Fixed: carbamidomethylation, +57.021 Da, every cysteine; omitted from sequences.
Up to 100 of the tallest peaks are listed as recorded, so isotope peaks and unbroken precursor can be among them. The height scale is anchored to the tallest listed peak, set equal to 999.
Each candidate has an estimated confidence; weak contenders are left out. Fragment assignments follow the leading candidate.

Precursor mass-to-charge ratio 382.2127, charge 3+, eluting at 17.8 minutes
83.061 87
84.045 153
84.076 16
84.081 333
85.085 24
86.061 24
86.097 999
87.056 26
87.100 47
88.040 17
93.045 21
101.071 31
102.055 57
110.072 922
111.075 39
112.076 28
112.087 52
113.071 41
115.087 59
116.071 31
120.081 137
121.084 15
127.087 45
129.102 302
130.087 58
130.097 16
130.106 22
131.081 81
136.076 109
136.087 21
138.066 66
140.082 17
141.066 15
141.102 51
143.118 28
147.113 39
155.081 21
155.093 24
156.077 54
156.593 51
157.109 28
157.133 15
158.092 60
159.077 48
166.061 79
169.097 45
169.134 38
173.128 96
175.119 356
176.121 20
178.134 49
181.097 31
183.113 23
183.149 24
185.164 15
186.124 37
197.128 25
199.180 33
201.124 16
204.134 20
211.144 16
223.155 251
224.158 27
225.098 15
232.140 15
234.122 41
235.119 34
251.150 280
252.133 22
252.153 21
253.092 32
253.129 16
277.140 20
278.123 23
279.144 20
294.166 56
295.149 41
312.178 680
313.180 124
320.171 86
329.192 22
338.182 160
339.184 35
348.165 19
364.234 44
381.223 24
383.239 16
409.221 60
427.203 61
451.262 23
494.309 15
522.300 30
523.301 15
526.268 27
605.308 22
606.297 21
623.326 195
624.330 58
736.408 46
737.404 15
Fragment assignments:
* 86.097 = imm(L/I)
* 110.072 = imm(H)
* 312.178 = y(2)
* 175.119 = y(1)
* 251.150 = int. IH
* 223.155 = int. IH-CO
* 623.326 = y(5)
* 338.182 = int. SIH
* 313.180 = y(2) 13C
* 173.128 = int. SI-CO
* 320.171 = int. SIH-H2O
* 131.081 = a(2)
* 427.203 = y(3)
* 409.221 = b(4)
* 158.092 = y(1)-NH3
* 624.330 = y(5) 13C
* 294.166 = y(2)-H2O
* 112.087 = imm(R-NH3)
* 156.593 = y(2)++
* 159.077 = b(2)
* 87.100 = imm(L/I) 13C
* 736.408 = y(6)
* 364.234 = int. IHL
* 295.149 = y(2)-NH3
* 111.075 = imm(H) 13C
* 169.134 = int. PV-CO
* 339.184 = int. SIH 13C
* 253.092 = int. DH
* 522.300 = b(5)
* 157.109 = y(1)-H2O
* 526.268 = y(4)
* 224.158 = int. IH-CO 13C
* 197.128 = int. PV
* 183.149 = int. LP-CO
* 381.223 = a(4)
* 183.113 = int. SI-H2O
* 605.308 = y(5)-H2O
* 606.297 = y(5)-NH3
* 252.153 = int. IH 13C
* 176.121 = y(1) 13C
* 88.040 = imm(D)
* 201.124 = int. SI
* 211.144 = int. LP
* 225.098 = int. DH-CO
* 141.066 = b(2)-H2O
* 494.309 = a(5)
* 523.301 = b(5) 13C
* 737.404 = y(6) 13C
Peptide call: ASIHLPVDHR [high, 99%]
Modified residues: none; Elemental formula: C50H81N17O14; Theoretical neutral mass: 1143.6149 Da; Backbone bonds with an ion: 7 of 9; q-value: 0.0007; Measured neutral mass: 1143.616 Da

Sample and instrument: Digested with trypsin. MS/MS fragmentation: HCD.